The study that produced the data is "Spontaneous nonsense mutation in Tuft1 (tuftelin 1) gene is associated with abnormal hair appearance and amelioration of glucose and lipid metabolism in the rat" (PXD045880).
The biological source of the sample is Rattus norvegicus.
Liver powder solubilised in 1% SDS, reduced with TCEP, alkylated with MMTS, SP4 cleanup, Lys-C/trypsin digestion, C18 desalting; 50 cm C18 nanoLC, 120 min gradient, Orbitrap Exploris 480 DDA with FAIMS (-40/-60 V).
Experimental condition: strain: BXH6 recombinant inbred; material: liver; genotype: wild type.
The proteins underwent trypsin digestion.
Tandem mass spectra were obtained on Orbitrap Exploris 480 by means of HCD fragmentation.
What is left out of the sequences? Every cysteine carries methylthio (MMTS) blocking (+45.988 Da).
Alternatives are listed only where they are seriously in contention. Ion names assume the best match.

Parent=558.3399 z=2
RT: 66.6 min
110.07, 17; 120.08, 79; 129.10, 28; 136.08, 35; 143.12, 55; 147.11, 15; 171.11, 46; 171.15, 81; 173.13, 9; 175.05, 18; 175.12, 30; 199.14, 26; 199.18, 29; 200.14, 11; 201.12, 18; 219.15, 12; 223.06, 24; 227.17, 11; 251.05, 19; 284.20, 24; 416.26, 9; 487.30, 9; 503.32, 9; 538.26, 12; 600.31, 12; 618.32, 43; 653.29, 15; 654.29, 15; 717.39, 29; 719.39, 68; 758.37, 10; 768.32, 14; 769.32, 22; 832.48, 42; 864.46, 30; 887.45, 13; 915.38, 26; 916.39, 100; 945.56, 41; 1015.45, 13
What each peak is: {"y1-18": 129.10, "a2": 143.12, "y1": 147.11, "b2": 171.11, "b3": 284.20, "y5": 503.32, "y7": 719.39, "y8": 832.48, "y9": 945.56}
Rank 1: AVLITDGSVLK, probability 99%
Modifications: none
Elemental formula: C50H90N12O16
Calculated monoisotopic mass: 1114.6598 Da
Cleavages seen: 5 of 10
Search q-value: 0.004
Protein: Rab proteins geranylgeranyltransferase component A 1 (Chm, P37727)
Observed mass: 1114.665 Da
Stretches of unproven order: A1-V2, T5-D6, G7-L10
Apparently also in the isolation window: VVFDDTFDR, 2+, precursor 557.26. Ions: y1 175.12, b2 199.14, y4 538.26, y5 653.29, y6 768.32, y7 915.38